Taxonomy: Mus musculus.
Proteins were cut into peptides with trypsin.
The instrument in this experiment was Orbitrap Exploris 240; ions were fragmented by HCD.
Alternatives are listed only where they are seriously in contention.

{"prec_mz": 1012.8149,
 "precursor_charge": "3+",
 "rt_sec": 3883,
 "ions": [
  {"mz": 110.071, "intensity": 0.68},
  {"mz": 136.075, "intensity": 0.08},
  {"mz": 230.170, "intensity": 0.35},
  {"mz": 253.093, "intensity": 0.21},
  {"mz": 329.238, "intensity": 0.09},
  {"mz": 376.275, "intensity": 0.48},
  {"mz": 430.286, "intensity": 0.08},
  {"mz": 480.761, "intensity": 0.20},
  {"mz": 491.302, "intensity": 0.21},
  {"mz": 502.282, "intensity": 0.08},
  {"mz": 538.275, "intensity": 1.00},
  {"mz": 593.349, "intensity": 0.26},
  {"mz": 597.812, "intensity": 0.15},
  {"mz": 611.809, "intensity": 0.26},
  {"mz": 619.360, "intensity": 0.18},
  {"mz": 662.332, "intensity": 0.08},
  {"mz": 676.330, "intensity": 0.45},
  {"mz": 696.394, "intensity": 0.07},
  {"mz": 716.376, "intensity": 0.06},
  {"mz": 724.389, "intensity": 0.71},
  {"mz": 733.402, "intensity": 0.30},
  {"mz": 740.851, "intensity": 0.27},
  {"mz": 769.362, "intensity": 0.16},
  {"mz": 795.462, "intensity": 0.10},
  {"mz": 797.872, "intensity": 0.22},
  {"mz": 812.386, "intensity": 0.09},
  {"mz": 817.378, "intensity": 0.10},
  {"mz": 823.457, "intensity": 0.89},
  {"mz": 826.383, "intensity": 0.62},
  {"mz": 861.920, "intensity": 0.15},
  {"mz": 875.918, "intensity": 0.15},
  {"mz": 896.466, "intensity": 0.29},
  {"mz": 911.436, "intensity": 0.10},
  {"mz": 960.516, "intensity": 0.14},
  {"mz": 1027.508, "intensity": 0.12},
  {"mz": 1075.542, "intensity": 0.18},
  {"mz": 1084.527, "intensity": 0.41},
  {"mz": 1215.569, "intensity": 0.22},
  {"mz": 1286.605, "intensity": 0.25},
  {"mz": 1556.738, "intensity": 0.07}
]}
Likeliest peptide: [TMT6plex]-VTYMVHDFEEGGGVAMGMYNQDK[TMT6plex], 99%
Calculated monoisotopic mass: 3035.4233 Da
Bond coverage: 22 of 22
Source protein: Isocitrate dehydrogenase [NADP] cytoplasmic (Idh1, O88844)
Location: 165-187
Fragment ions:
- b7++, 538.28
- b5+, 823.46
- b4+, 724.39
- imm. H, 110.07
- b13++, 826.38
- y1+, 376.28
- b9++, 676.33
- y7+, 1084.53
- intact tag, 230.17
- y4+, 733.40
- y5+, 896.47
- b10++, 740.85
- b3+, 593.35
- b8++, 611.81
- y9+, 1286.61
- b12++, 797.87
- y8+, 1215.57
- int. HD, 253.09
- y2+, 491.30
- b6++, 480.76
- b7+, 1075.54
- y3+, 619.36
- b11++, 769.36
- b14++, 875.92
- b6+, 960.52
- y6+, 1027.51
- b15++, 911.44
- a5+, 795.46
- b13-H2O++, 817.38
- b1+, 329.24
- b2+, 430.29
- imm. Y, 136.08
- y13+, 1556.74
- a4+, 696.39
- y4-NH3+, 716.38